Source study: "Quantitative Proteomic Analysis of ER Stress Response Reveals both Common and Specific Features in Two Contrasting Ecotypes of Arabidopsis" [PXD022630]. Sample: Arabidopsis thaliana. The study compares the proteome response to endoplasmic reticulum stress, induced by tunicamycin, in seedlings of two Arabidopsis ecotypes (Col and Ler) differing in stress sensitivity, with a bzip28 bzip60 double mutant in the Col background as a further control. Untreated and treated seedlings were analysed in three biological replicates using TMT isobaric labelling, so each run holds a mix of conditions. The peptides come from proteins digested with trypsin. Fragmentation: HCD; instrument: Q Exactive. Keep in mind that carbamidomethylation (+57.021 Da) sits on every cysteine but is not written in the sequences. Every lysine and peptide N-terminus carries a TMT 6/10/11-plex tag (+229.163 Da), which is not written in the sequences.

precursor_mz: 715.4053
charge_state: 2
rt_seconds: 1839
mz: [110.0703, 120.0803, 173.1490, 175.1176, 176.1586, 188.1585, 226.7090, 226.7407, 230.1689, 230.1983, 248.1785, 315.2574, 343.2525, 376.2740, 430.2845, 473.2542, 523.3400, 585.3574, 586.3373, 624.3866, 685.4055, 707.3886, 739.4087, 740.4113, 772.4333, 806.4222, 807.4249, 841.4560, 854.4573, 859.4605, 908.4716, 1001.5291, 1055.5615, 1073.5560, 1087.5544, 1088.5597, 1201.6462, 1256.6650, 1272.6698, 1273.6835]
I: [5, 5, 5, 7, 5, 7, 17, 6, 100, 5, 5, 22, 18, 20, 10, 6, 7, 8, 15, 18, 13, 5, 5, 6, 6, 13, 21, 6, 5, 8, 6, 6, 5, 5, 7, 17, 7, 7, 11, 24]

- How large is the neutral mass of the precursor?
  Neutral mass: 1428.796 Da; formula: (m/z − 1.00728) × 2.

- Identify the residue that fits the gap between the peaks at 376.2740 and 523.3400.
  The spacing of 147.0660 matches phenylalanine (F), whose residue mass is 147.0684.

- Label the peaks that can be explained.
  376.2740: y1
523.3400: y2
624.3866: y3
739.4087: y4
1087.5544: y7
343.2525: b1
430.2845: b2
806.4222: b5
315.2574: a1
120.0803: imm. F
230.1689: whole tag

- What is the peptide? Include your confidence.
  ISFNDTFK - very high, 99%